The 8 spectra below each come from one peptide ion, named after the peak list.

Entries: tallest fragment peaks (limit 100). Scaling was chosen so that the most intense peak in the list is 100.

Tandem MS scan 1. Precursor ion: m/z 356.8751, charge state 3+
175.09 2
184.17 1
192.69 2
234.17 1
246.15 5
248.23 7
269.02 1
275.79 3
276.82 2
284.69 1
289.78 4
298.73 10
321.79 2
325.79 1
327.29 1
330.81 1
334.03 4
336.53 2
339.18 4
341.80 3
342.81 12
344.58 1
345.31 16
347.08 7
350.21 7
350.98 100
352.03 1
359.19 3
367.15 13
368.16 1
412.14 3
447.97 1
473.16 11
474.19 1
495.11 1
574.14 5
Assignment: [TMT6plex]-HQTNLAR
Assignment confidence: near certain, 99%
Close rivals: none
Precursor mass error: -0.4 ppm | Protein match: Splicing factor 3A subunit 2 (Sf3a2, Q62203) | Precursor neutral mass: 1067.603 Da | Residues the ladder does not order: A6-R7
Labelled peaks:
246.15 → y2 +AR
359.19 → y3 +L
473.16 → y4 +N
574.14 → y5 +T
367.15 → b1 +[TMT6plex]-H
248.23 → b2²⁺ +Q
298.73 → b3²⁺ +T
412.14 → b5²⁺ +NL
342.81 → y6-H2O²⁺
339.18 → a1
350.98 → parent-H2O³⁺
368.16 → b1 isotope
474.19 → y4 isotope

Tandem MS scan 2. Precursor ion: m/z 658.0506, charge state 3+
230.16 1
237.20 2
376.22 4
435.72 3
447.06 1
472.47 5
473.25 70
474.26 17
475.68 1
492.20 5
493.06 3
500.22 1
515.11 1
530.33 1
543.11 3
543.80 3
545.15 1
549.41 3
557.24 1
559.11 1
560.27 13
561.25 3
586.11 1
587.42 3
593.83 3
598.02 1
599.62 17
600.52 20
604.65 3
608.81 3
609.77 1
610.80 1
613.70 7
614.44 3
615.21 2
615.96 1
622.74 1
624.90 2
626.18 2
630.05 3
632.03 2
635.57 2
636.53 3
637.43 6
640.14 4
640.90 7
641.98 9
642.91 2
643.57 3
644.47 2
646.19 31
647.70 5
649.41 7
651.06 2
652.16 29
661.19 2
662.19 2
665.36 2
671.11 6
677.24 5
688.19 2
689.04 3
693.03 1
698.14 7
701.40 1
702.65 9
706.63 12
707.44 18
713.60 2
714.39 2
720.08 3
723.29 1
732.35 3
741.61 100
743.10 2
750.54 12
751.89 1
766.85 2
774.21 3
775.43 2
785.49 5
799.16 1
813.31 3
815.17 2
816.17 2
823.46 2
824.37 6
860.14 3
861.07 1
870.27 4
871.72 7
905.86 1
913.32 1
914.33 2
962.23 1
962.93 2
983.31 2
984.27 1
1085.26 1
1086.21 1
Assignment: [TMT6plex]-SLDSLDPAGLLTSPK[TMT6plex]
Assignment confidence: near certain, 99%
Close rivals: none
Precursor mass error: +0.3 ppm | Protein match: Disks large-associated protein 1 (Dlgap1, Q9D415) | Precursor neutral mass: 1971.130 Da | Residues the ladder does not order: S1-D3, L5-L10, L11-T12
Labelled peaks:
376.22 → y1 +K[TMT6plex]
473.25 → y2 +P
560.27 → y3 +S
671.11 → y11²⁺
714.39 → y12²⁺ +S
599.62 → b10²⁺
750.54 → b13²⁺ +LTS
741.61 → b13-H2O²⁺
652.16 → parent-H2O³⁺
474.26 → y2 isotope
561.25 → y3 isotope

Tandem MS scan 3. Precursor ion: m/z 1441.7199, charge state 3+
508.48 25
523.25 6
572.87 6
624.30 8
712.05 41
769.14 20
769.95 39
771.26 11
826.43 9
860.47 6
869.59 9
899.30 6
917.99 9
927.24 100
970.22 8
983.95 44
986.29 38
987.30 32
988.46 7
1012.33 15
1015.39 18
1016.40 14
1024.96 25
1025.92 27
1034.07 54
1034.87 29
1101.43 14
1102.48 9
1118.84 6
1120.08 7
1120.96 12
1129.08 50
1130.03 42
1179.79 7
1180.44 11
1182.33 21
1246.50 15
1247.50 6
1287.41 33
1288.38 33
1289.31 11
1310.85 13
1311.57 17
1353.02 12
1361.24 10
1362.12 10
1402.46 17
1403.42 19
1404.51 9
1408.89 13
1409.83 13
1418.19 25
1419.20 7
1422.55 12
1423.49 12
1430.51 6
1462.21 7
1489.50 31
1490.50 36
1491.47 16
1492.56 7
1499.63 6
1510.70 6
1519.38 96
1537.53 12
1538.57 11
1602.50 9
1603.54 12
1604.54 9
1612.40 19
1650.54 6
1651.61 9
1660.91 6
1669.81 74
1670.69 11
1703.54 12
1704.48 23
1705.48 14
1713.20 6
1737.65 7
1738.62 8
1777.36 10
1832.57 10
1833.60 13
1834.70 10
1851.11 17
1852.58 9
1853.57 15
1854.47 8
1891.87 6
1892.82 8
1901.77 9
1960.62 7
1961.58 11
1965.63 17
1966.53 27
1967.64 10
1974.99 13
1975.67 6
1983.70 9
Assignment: [TMT6plex]-EALK[TMT6plex]DEYDDLSDLTPAQQETLSDWDSQFTFK[TMT6plex]
Assignment confidence: near certain, 99%
Close rivals: none
Precursor mass error: +0.4 ppm | Protein match: Membrane-associated progesterone receptor component 1 (Pgrmc1, O55022) | Precursor neutral mass: 4322.138 Da | Residues the ladder does not order: E1-D5, Y7-D8, P15-Q17, F30-K31
Labelled peaks:
523.25 → y2 +FK[TMT6plex]
624.30 → y3 +T
771.26 → y4 +F
899.30 → y5 +Q
986.29 → y6 +S
1101.43 → y7 +D
1287.41 → y8 +W
1402.46 → y9 +D
1489.50 → y10 +S
1602.50 → y11 +L
1832.57 → y13 +ET
1960.62 → y14 +Q
1129.08 → y17²⁺ +PAQ
1179.79 → y18²⁺ +T
1015.39 → b5
572.87 → b6²⁺ +E
1422.55 → b8 +YD
712.05 → b8²⁺
1537.53 → b9 +D
769.14 → b9²⁺
1650.54 → b10 +L
1737.65 → b11 +S
869.59 → b11²⁺
1852.58 → b12 +D
927.24 → b12²⁺
983.95 → b13²⁺ +L
1034.07 → b14²⁺ +T
1182.33 → b17²⁺ +PAQ
1246.50 → b18²⁺ +Q
1310.85 → b19²⁺ +E
1361.24 → b20²⁺ +T
1713.20 → b26²⁺
1120.08 → y17-H2O²⁺
1499.63 → y24-H2O²⁺
1891.87 → b29-H2O²⁺
1016.40 → b5 isotope
1102.48 → y7 isotope
1288.38 → y8 isotope
1423.49 → b8 isotope
1490.50 → y10 isotope
1538.57 → b9 isotope
1738.62 → b11 isotope
1833.60 → y13 isotope

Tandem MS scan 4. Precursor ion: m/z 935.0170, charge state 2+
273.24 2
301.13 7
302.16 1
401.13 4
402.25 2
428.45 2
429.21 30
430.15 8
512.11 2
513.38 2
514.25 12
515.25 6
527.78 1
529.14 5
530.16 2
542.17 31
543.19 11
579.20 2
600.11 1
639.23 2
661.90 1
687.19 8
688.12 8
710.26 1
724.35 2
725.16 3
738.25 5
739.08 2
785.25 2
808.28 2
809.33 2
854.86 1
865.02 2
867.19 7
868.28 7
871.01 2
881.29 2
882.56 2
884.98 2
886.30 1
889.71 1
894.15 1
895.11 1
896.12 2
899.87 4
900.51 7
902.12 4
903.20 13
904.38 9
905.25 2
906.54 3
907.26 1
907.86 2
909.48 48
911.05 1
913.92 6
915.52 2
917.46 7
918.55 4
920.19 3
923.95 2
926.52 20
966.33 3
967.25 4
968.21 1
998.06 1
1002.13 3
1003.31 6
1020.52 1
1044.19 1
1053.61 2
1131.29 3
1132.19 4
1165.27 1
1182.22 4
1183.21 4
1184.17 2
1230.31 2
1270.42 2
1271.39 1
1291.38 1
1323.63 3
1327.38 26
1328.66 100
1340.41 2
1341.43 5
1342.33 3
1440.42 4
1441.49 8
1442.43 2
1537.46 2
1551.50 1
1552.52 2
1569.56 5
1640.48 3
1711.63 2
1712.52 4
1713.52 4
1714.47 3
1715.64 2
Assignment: [TMT6plex]-AQIPVEVSESAPVGTR
Assignment confidence: near certain, 99%
Close rivals: none
Precursor mass error: -0.6 ppm | Protein match: Protocadherin-8 (Pcdh8, Q7TSK3) | Precursor neutral mass: 1868.019 Da | Residues the ladder does not order: P4-V5, S8-E9, S10-A11, P12-R16
Labelled peaks:
529.14 → y5
687.19 → y7 +SA
903.20 → y9 +SE
1131.29 → y11 +EV
1327.38 → y13 +PV
301.13 → b1 +[TMT6plex]-A
429.21 → b2 +Q
542.17 → b3 +I
738.25 → b5 +PV
867.19 → b6 +E
966.33 → b7 +V
1340.41 → b11
512.11 → y5-NH3
1323.63 → b11-NH3
401.13 → a2
514.25 → a3
430.15 → b2 isotope
530.16 → y5 isotope
543.19 → b3 isotope
739.08 → b5 isotope
904.38 → y9 isotope

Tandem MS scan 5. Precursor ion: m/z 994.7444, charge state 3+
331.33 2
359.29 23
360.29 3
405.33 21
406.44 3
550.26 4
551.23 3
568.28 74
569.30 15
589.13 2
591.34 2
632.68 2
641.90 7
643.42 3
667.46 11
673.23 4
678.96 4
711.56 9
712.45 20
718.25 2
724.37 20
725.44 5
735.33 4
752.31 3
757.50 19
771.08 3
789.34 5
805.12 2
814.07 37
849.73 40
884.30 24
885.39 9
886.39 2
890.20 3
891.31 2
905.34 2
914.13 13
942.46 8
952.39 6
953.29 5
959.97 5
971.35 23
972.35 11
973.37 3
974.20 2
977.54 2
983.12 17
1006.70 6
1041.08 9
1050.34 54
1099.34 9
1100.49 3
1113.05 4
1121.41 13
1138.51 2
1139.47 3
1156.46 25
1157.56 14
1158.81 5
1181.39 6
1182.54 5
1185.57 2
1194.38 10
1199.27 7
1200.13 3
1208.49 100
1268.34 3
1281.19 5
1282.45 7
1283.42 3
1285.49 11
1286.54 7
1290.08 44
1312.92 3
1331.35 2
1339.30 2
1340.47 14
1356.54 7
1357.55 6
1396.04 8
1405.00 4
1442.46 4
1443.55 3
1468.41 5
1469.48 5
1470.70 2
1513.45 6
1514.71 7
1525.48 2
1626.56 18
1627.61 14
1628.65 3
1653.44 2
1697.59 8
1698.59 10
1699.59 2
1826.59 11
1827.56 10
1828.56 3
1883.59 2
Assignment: [TMT6plex]-EPGC[Carbamidomethyl]GC[Carbamidomethyl]C[Carbamidomethyl]MTC[Carbamidomethyl]ALAEGQSC[Carbamidomethyl]GVYTER
Assignment confidence: near certain, 99%
Close rivals: none
Precursor mass error: +0.2 ppm | Protein match: Insulin-like growth factor-binding protein 5 (Igfbp5, Q07079) | Precursor neutral mass: 2981.211 Da | Residues the ladder does not order: P2-C4, G5-C6, E23-R24
Labelled peaks:
405.33 → y3 +TER
568.28 → y4 +Y
667.46 → y5 +V
724.37 → y6 +G
884.30 → y7 +C[Carbamidomethyl]
971.35 → y8 +S
1099.34 → y9 +Q
1156.46 → y10 +G
1285.49 → y11 +E
643.42 → y11²⁺
1356.54 → y12 +A
678.96 → y12²⁺
735.33 → y13²⁺ +L
359.29 → b1 +[TMT6plex]-E
673.23 → b4 +PGC[Carbamidomethyl]
890.20 → b6 +GC[Carbamidomethyl]
1050.34 → b7 +C[Carbamidomethyl]
1181.39 → b8 +M
1282.45 → b9 +T
1442.46 → b10 +C[Carbamidomethyl]
1513.45 → b11 +A
757.50 → b11²⁺
1626.56 → b12 +L
814.07 → b12²⁺
1697.59 → b13 +A
849.73 → b13²⁺
1826.59 → b14 +E
914.13 → b14²⁺
1883.59 → b15 +G
942.46 → b15²⁺
1340.47 → b22²⁺
1138.51 → y10-H2O
1139.47 → y10-NH3
1041.08 → b17-H2O²⁺
1121.41 → b18-H2O²⁺ or b18-NH3²⁺
360.29 → b1 isotope
406.44 → y3 isotope
569.30 → y4 isotope
725.44 → y6 isotope
885.39 → y7 isotope
891.31 → b6 isotope
972.35 → y8 isotope
1100.49 → y9 isotope
1157.56 → y10 isotope
1182.54 → b8 isotope
1283.42 → b9 isotope
1286.54 → y11 isotope
1357.55 → y12 isotope
1443.55 → b10 isotope
1627.61 → b12 isotope
1827.56 → b14 isotope

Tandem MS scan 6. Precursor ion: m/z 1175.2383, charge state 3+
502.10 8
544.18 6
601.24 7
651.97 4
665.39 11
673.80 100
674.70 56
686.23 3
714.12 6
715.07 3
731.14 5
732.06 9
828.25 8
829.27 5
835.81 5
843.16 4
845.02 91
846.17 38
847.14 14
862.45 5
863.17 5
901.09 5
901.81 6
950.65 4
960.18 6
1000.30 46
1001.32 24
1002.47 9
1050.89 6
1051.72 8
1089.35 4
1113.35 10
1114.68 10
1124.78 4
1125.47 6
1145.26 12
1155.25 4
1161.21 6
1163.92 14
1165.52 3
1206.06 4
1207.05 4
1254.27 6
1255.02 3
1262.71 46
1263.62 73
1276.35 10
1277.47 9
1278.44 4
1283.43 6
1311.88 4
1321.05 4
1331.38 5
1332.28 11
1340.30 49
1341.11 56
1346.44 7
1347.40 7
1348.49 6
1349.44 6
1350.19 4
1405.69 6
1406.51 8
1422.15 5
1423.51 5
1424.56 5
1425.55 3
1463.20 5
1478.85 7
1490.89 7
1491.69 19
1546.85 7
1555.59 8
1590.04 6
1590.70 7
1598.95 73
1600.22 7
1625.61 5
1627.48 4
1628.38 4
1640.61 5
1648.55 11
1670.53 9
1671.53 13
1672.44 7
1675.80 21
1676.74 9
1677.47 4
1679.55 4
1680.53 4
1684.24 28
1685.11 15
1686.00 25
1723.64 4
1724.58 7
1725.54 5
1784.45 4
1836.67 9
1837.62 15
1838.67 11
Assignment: [TMT6plex]-VSQGLNGDLYFSNVLPEDTREDYIC[Carbamidomethyl]YAR
Assignment confidence: near certain, 99%
Close rivals: none
Precursor mass error: +0.1 ppm | Protein match: Neuronal cell adhesion molecule (Nrcam, Q810U4) | Precursor neutral mass: 3522.693 Da | Residues the ladder does not order: V1-Q3, G4-D8, S12-N13, L15-P16, E17-D18, T19-D22, Y23-R28
Labelled peaks:
673.80 → y10²⁺
1590.70 → y12 +ED
901.09 → y14²⁺ +LP
950.65 → y15²⁺ +V
1050.89 → y17²⁺ +SN
1124.78 → y18²⁺ +F
1206.06 → y19²⁺ +Y
1262.71 → y20²⁺ +L
1490.89 → y25²⁺
544.18 → b3 +[TMT6plex]-VSQ
1000.30 → b8
862.45 → b14²⁺
1340.30 → b22²⁺
665.39 → y5-NH3
828.25 → b6 or y6-NH3
1001.32 → b8 isotope

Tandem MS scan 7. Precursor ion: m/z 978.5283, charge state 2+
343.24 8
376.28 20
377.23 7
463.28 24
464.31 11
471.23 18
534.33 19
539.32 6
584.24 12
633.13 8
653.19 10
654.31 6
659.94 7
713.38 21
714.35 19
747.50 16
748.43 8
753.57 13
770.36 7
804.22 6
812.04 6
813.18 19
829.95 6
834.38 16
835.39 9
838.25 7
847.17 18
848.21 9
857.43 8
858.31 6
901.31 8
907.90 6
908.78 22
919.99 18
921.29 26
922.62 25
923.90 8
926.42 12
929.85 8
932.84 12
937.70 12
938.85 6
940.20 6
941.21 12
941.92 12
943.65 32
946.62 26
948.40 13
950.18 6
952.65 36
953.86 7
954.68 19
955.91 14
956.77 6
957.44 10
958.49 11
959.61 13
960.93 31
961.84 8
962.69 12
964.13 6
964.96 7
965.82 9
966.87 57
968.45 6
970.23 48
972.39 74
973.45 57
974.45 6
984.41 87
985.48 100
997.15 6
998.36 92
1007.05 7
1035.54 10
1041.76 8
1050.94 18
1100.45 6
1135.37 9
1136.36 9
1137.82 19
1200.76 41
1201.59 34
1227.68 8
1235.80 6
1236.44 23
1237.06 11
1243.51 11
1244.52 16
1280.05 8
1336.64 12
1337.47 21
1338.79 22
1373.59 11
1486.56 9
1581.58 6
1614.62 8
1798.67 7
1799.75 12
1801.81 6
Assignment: [TMT6plex]-LQIEGSDPSFNYK[TMT6plex]
Assignment confidence: near certain, 99%
Close rivals: none
Precursor mass error: +0.7 ppm | Protein match: Ankyrin repeat domain 50 (Ankrd50, F7BE84) | Precursor neutral mass: 1955.042 Da | Residues the ladder does not order: P8-F10
Labelled peaks:
376.28 → y1 +K[TMT6plex]
539.32 → y2 +Y
653.19 → y3 +N
984.41 → y6 +PSF
1243.51 → y9 +GSD
343.24 → b1 +[TMT6plex]-L
471.23 → b2 +Q
584.24 → b3 +I
713.38 → b4 +E
770.36 → b5 +G
857.43 → b6 +S
972.39 → b7 +D
377.23 → y1 isotope
973.45 → b7 isotope

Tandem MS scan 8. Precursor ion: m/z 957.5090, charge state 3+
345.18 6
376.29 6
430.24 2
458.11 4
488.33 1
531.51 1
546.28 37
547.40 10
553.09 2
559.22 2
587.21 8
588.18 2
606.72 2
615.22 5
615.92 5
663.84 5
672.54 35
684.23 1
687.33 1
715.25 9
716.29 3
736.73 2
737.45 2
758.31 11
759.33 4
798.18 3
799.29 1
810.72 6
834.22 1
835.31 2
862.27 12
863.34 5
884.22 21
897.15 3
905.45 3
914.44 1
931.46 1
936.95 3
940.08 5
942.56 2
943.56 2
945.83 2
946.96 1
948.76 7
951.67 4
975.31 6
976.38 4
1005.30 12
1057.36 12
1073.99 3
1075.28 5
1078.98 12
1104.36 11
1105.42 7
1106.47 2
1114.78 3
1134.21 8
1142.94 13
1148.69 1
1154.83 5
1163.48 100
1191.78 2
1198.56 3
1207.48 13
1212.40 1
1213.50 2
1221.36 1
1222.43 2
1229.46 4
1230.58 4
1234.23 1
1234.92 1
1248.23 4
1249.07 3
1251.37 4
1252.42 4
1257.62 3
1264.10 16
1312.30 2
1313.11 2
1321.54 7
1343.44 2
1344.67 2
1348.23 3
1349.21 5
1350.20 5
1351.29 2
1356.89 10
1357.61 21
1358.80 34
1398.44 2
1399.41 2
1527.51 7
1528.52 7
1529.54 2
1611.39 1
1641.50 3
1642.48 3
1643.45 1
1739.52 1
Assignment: [TMT6plex]-DIEQFIEFFENPAFRPDGLK[TMT6plex]
Assignment confidence: near certain, 99%
Close rivals: none
Precursor mass error: -0.2 ppm | Protein match: Elongator complex protein 3 (Elp3, Q9CZX0) | Precursor neutral mass: 2869.505 Da | Residues the ladder does not order: F9-E10, P12-A13, F14-R15, P16-D17, G18-L19
Labelled peaks:
376.29 → y1 +K[TMT6plex]
546.28 → y3 +GL
758.31 → y5 +PD
1229.46 → y9
615.22 → y9²⁺
672.54 → y10²⁺ +N
884.22 → y13²⁺ +FFE
1005.30 → y15²⁺ +IE
1078.98 → y16²⁺ +F
1142.94 → y17²⁺ +Q
1207.48 → y18²⁺ +E
1264.10 → y19²⁺ +I
345.18 → b1 +[TMT6plex]-D
458.11 → b2 +I
587.21 → b3 +E
715.25 → b4 +Q
862.27 → b5 +F
975.31 → b6 +I
1104.36 → b7 +E
1251.37 → b8 +F
1527.51 → b10 +FE
905.45 → b13²⁺ +NPA
1057.36 → b15²⁺ +FR
1163.48 → b17²⁺ +PD
1248.23 → b19²⁺ +GL
547.40 → y3 isotope
588.18 → b3 isotope
716.29 → b4 isotope
759.33 → y5 isotope
863.34 → b5 isotope
976.38 → b6 isotope
1230.58 → y9 isotope
1252.42 → b8 isotope
1528.52 → b10 isotope

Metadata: Sampled organism(s): Mus musculus. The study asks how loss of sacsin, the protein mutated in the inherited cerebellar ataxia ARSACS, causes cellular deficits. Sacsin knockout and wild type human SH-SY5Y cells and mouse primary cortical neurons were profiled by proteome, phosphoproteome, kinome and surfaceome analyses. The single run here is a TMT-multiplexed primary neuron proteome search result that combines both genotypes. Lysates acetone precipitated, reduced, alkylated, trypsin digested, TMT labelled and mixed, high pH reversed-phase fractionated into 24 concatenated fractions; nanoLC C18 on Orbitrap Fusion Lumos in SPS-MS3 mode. Proteolytic enzyme: trypsin. The peptide ions were fragmented by CID. The fragment scans are low resolution (about ±0.5 m/z).